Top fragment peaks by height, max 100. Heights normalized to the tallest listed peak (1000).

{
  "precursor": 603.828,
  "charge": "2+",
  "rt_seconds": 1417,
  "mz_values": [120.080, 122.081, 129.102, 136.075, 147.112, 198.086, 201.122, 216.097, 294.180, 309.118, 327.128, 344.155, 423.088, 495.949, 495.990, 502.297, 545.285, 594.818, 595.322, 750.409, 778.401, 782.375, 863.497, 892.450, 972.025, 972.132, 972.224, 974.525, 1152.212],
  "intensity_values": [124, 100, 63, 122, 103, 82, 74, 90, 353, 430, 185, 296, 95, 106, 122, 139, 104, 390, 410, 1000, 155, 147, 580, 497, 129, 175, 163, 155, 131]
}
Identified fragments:
mz,ion
147.112,y1
294.180,y2
750.409,y6
863.497,y7
216.097,b2
344.155,b3
129.102,y1-H2O
974.525,y8-NH3
198.086,b2-H2O
327.128,b3-NH3
782.375,b7-H2O
594.818,precursor-H2O(2+)
201.122,internal LS
120.080,imm(F)
595.322,precursor-H2O(2+)+i
Match: QSQLSQQIFK - 99%
Modified residues: none; Molecular formula: C53H87N15O17; Monoisotopic mass: 1205.6404 Da; Share of listed intensity explained: 62%; Backbone bonds with an ion: 5 of 9; Observed mass: 1205.641 Da; Residues whose order the peaks leave open: Q1-S2, S5-I8

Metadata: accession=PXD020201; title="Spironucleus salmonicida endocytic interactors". Sample organism: Spironucleus salmonicida. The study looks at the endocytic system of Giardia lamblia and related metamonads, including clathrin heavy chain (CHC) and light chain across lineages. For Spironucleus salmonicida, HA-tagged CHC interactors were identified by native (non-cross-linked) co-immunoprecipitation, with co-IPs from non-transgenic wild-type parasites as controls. Conditions of this sample: extract: native anti-HA co-immunoprecipitation eluate. The sample was digested using trypsin. Recorded on Orbitrap Fusion Lumos.